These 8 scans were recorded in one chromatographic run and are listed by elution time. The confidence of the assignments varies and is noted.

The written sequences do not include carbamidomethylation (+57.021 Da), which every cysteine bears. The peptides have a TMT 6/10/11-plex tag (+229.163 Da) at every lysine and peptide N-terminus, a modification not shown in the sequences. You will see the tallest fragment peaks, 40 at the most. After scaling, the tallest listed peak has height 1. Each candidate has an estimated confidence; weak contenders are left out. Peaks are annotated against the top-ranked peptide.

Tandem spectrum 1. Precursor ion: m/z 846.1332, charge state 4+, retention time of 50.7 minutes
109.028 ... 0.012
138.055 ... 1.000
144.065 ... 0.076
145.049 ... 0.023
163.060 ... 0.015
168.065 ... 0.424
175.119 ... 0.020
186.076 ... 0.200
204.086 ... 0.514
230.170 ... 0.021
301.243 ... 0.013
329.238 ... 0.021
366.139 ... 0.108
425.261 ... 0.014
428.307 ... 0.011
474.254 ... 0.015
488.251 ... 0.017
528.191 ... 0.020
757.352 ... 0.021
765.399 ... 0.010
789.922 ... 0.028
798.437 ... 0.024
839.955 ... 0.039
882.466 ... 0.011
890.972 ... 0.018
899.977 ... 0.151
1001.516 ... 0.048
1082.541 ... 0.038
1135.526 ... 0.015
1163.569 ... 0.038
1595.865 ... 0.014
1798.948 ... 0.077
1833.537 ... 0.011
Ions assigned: 175.119 y1 +R; 425.261 y3 +HL; 765.399 y7; 329.238 b1 +V; 428.307 b2 +V; 301.243 a1; 138.055 ox HexNAc fragment; 144.065 ox HexNAc fragment; 168.065 ox HexNAc-2H2O; 186.076 ox HexNAc-H2O; 204.086 ox HexNAc; 366.139 ox HexHexNAc; 528.191 ox Hex2HexNAc; 798.437 Y0^2; 899.977 Y1^2; 1001.516 Y2^2; 1082.541 Y3^2; 1163.569 Y4^2; 1595.865 Y0; 1798.948 Y1; 230.170 whole tag
Likeliest peptide: VVN[Glycan:HexNAc4Hex6]STTGPGEHLR as its M+1 isotope [90%]
Theoretical neutral mass: 3379.4974 Da; Intensity explained: 93%; Protein: Thrombospondin-1 (Thbs1, P35441); Position in protein: 1065-1077

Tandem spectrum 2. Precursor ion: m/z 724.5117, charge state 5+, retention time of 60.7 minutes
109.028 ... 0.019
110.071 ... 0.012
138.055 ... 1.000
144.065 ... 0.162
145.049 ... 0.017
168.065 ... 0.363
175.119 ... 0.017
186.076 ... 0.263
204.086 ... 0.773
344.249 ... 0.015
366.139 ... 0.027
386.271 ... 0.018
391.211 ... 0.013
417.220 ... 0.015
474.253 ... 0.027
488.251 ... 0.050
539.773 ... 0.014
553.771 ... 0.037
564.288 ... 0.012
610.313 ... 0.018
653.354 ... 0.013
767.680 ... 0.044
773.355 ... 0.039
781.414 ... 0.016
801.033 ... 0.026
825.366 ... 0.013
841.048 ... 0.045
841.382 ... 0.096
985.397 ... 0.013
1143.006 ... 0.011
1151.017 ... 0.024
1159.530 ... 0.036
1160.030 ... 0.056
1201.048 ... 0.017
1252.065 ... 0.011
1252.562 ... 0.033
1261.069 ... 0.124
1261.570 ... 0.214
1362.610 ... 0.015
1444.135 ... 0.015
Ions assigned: 175.119 y1 +R; 417.220 y4 +GQG; 564.288 y5 +F; 825.366 y7 +TC; 985.397 y8 +C; 386.271 b1 +R; 781.414 b4 +HEE; 391.211 b4^2; 488.251 b6^2 +GH; 553.771 b7^2 +M; 610.313 b8^2 +L; 138.055 ox HexNAc fragment; 144.065 ox HexNAc fragment; 168.065 ox HexNAc-2H2O; 186.076 ox HexNAc-H2O; 204.086 ox HexNAc; 366.139 ox HexHexNAc; 773.355 Y0^3; 841.048 Y1^3; 1159.530 Y0^2; 1261.069 Y1^2; 1362.610 Y2^2; 110.071 imm. H; 841.382 Y1^3 iso1; 1160.030 Y0^2 iso1; 1261.570 Y1^2 iso1
Likeliest peptide: RHEEGHMLN[Glycan:HexNAc4Hex3]CTCFGQGR as its M+2 isotope [90%]
Theoretical neutral mass: 3615.5225 Da; Intensity explained: 92%; Protein: Fibronectin (Fn1, P11276); Position in protein: 534-550

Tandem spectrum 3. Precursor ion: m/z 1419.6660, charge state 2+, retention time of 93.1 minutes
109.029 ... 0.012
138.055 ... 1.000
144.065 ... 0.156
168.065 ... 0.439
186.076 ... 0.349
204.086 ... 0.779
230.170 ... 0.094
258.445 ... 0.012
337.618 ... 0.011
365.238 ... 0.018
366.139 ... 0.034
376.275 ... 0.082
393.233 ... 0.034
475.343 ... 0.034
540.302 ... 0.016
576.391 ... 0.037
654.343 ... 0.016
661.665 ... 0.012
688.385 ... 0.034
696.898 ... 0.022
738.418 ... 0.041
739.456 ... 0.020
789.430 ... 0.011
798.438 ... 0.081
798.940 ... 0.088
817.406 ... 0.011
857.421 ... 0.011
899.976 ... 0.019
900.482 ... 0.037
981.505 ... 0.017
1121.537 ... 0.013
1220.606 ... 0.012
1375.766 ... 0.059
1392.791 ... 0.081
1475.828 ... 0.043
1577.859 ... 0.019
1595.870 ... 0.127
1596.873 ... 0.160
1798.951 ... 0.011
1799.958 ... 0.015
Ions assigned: 376.275 y1 +K; 475.343 y2 +V; 576.391 y3 +T; 739.456 y4 +Y; 393.233 b1 +Y; 540.302 b2 +F; 654.343 b3 +N; 817.406 b4 +Y; 365.238 a1; 138.055 ox HexNAc fragment; 144.065 ox HexNAc fragment; 168.065 ox HexNAc-2H2O; 186.076 ox HexNAc-H2O; 204.086 ox HexNAc; 366.139 ox HexHexNAc; 696.898 Y0^2; 798.438 Y1^2; 899.976 Y2^2; 1392.791 Y0; 1595.870 Y1; 1798.951 Y2; 230.170 whole tag; 798.940 Y1^2 iso1; 900.482 Y2^2 iso1; 1596.873 Y1 iso1; 1799.958 Y2 iso1
Likeliest peptide: YFNYTVK, glycosylated (about 1445 Da of glycan, composition uncertain), taking the precursor as the M+1 isotope peak [90%]

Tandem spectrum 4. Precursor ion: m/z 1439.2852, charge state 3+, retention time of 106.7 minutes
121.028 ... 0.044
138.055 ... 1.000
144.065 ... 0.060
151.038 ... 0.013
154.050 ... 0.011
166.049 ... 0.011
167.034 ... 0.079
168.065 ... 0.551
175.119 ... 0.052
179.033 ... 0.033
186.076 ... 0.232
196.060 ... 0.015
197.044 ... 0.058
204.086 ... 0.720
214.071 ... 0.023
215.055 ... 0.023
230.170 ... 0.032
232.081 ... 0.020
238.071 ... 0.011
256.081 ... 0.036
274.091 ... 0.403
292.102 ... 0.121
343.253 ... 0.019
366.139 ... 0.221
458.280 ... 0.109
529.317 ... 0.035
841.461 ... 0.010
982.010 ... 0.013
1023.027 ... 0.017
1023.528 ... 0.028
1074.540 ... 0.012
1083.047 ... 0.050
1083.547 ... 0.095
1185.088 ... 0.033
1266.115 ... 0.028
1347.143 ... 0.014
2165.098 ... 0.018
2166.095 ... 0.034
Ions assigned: none made
Likeliest peptide: no peptide assigned

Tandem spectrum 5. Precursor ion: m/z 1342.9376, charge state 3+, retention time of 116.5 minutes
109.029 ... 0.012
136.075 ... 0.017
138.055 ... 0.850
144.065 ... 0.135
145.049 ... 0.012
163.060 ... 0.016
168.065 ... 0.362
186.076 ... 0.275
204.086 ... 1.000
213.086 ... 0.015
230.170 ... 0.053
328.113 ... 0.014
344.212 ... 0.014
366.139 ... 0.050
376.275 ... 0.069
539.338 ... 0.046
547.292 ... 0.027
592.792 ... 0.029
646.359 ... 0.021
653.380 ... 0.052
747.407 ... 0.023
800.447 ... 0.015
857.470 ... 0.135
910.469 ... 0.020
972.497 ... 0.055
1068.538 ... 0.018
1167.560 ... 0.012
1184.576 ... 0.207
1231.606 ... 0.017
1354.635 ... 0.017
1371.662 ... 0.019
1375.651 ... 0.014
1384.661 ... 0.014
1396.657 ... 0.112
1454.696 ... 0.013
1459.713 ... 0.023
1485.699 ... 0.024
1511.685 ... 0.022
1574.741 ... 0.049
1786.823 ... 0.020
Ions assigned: none made
Likeliest peptide: unassigned

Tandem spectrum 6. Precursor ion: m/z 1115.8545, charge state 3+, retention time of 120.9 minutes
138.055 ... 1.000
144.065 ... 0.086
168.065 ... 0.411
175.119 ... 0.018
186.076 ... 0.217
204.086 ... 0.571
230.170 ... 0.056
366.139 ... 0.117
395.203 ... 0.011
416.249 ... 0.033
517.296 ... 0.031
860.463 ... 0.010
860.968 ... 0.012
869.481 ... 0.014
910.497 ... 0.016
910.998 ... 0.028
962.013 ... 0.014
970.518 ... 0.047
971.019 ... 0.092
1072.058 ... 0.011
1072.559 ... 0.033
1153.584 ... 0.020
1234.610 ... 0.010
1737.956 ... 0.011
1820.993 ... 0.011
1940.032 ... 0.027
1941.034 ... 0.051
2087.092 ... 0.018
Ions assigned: 175.119 y1 +R; 395.203 y3 +GY; 416.249 b1 +W; 517.296 b2 +T; 910.497 b6-H2O; 138.055 ox HexNAc fragment; 144.065 ox HexNAc fragment; 168.065 ox HexNAc-2H2O; 186.076 ox HexNAc-H2O; 204.086 ox HexNAc; 366.139 ox HexHexNAc; 970.518 Y1^2; 1072.058 Y2^2; 1940.032 Y1; 230.170 whole tag; 971.019 Y1^2 iso1; 1941.034 Y1 iso1
Likeliest peptide: WTPLNSSTIIGYR carrying about 1607 Da of N-glycan of unsettled composition, taking the precursor as the M+2 isotope peak [90%]

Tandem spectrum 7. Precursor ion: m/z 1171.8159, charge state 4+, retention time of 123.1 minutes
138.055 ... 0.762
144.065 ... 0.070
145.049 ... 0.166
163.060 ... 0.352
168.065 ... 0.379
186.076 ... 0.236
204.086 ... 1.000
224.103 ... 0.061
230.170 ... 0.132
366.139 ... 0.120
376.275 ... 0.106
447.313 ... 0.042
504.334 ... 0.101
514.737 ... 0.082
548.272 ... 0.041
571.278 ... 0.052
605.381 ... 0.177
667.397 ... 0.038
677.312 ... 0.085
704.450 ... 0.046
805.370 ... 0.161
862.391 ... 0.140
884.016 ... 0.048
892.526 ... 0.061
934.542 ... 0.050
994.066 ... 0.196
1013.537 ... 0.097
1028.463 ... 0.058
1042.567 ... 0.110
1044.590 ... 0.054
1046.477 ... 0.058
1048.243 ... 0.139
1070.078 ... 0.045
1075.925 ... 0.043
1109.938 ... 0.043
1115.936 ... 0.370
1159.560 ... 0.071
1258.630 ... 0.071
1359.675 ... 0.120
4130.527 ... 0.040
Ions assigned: 376.275 y1 +K; 447.313 y2 +A; 504.334 y3 +G; 605.381 y4 +T; 704.450 y5 +V; 892.526 y12^2; 548.272 b3 +GTC; 677.312 b4 +E; 805.370 b5 +Q; 862.391 b6 +G; 1046.477 b8 +PS; 1159.560 b9 +I; 1258.630 b10 +V; 1359.675 b11 +T; 1013.537 b15^2; 1070.078 b16^2 +I; 884.016 y12-NH3^2; 934.542 y13-NH3^2; 1028.463 b8-H2O; 138.055 ox HexNAc fragment; 144.065 ox HexNAc fragment; 168.065 ox HexNAc-2H2O; 186.076 ox HexNAc-H2O; 204.086 ox HexNAc; 366.139 ox HexHexNAc; 1048.243 Y0^3; 1115.936 Y1^3; 667.397 internal PPKD; 230.170 whole tag
Likeliest peptide: GTCEQGPSIVTPPKDIWN[Glycan:HexNAc2Hex7]VTGAK as its M+1 isotope [90%]
Theoretical neutral mass: 4682.2386 Da; Intensity explained: 80%; Protein: Insulin-like growth factor-binding protein 7 (Igfbp7, Q61581); Position in protein: 153-175

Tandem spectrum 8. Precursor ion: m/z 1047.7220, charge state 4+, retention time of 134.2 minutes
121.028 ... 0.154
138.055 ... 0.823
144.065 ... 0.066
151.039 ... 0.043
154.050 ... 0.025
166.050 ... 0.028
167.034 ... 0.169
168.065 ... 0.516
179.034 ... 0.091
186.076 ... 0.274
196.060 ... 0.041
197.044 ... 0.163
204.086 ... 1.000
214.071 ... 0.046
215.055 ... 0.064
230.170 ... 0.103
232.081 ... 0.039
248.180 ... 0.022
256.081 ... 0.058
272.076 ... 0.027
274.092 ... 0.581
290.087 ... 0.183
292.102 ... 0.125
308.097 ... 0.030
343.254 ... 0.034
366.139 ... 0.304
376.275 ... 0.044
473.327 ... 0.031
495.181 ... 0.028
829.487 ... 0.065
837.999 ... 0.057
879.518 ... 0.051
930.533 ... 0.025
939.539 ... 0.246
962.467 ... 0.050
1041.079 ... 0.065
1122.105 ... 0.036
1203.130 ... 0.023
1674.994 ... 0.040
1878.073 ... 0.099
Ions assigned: 376.275 y1 +K; 343.254 b1 +L; 138.055 ox HexNAc fragment; 144.065 ox HexNAc fragment; 168.065 ox HexNAc-2H2O; 186.076 ox HexNAc-H2O; 204.086 ox HexNAc; 274.092 ox NeuAc-H2O; 290.087 ox NeuGc-H2O; 292.102 ox NeuAc; 308.097 ox NeuGc; 366.139 ox HexHexNAc; 837.999 Y0^2; 939.539 Y1^2; 1041.079 Y2^2; 1122.105 Y3^2; 1203.130 Y4^2; 1674.994 Y0; 1878.073 Y1; 230.170 whole tag
Likeliest peptide: LTINQWISN[Glycan:HexNAc4Hex5NeuAc2NeuGc1]K as its M+1 isotope [90%]
Theoretical neutral mass: 4185.8498 Da; Intensity explained: 79%; Protein: Antithrombin-III (SERPINC1, P41361); Position in protein: 217-226

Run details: Sample organism: Mus musculus. Recorded for this sample: material: primary lung fibroblasts; tmt channels: control, hypoosmotic, hyperosmotic, low temperature, high temperature (duplicates) mixed in one run. The protein sample was treated with trypsin for digestion. Mass spectrometer Q Exactive, fragmentation HCD.